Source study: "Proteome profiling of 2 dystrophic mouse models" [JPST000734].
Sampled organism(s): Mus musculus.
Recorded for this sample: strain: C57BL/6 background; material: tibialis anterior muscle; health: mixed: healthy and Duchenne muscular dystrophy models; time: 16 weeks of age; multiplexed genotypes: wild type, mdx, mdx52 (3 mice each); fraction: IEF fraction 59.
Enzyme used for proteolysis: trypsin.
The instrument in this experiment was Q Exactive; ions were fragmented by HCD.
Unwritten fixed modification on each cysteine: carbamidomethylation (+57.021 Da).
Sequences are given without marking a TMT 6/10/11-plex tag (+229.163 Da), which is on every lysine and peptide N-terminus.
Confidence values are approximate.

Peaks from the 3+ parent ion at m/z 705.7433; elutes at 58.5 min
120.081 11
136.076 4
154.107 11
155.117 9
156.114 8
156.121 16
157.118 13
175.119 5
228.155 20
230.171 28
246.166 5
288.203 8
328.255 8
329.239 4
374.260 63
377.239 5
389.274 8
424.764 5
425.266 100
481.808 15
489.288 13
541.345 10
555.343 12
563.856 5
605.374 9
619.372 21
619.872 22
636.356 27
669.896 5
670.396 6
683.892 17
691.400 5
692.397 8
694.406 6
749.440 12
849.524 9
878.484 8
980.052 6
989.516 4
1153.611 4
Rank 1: FKDIFQEIYD[Dehydrated]K
ID confidence: fairly high
Other candidates: -
PTMs: dehydration on D10; Chemical formula: C93[13C]12H158N17[15N]3O25; Mass error: +2.8 ppm; Explained intensity: 54%; Species: Mus musculus; Neutral mass: 2114.208 Da; Stretches of unproven order: K2-D3, Y9-K11
Assignments: 120.08 is immonium F; 136.08 is immonium Y; 230.17 is whole tag; 377.24 is b1; 425.27 is b3(2+); 481.81 is b4(2+); 555.34 is b5(2+); 619.37 is b6(2+); 619.87 is b6(2+) M+1; 636.36 is y3; 683.89 is b7(2+); 749.44 is y4; 849.52 is b3; 878.48 is y5; 989.52 is y6-NH3; 1153.61 is y7